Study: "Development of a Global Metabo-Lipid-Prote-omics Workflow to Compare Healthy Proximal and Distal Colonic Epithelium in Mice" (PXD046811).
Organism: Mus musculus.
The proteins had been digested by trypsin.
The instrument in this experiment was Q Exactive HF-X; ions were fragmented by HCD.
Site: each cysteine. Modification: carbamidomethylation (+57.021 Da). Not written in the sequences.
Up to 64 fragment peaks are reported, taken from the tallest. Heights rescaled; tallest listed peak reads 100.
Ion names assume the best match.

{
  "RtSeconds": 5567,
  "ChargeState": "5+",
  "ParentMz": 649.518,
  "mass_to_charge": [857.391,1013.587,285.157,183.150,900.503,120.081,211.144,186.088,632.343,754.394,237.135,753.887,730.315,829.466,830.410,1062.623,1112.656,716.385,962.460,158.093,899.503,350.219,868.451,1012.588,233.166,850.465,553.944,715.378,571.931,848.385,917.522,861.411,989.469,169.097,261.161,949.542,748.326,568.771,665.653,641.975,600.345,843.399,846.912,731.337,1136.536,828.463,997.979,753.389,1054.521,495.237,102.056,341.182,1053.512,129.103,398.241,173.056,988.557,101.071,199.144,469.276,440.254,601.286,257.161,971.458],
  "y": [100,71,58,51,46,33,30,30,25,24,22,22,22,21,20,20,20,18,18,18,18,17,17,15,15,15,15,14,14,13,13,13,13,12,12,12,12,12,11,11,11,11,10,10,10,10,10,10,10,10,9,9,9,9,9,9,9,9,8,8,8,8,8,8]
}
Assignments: 857.391 [y15++], 571.931 [y15+++], 962.460 [y17++ +PI], 641.975 [y17+++], 997.979 [y18++ +A], 665.653 [y18+++], 1054.521 [y19++ +I], 748.326 [b6], 861.411 [b7 +I], 989.469 [b8 +Q], 495.237 [b8++], 1136.536 [b9 +F], 568.771 [b9++], 129.103 [y1-H2O], 848.385 [y15-H2O++], 730.315 [b6-H2O], 843.399 [b7-H2O], 971.458 [b8-H2O], 102.056 [a1], 341.182 [internal PDK], 440.254 [internal PDKV], 101.071 [immonium Q], 120.081 [immonium F]
Likeliest peptide: EGFREEIQFIAPIPDKVGWGEEDSEHTK
Confidence: fairly high
Modifications: none
Theoretical neutral mass: 3242.5520 Da
Share of listed intensity explained: 32%
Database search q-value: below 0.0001
From protein: Synemin (Synm, Q70IV5)
Location: 1269-1296
Likely co-fragmented peptide: NAVLAIYTIYR/2 at m/z 648.87, with 186.088 [b2], 285.157 [b3], 398.241 [b4], 469.276 [b5], 715.378 [y5], 828.463 [y6], 899.503 [y7], 1012.588 [y8]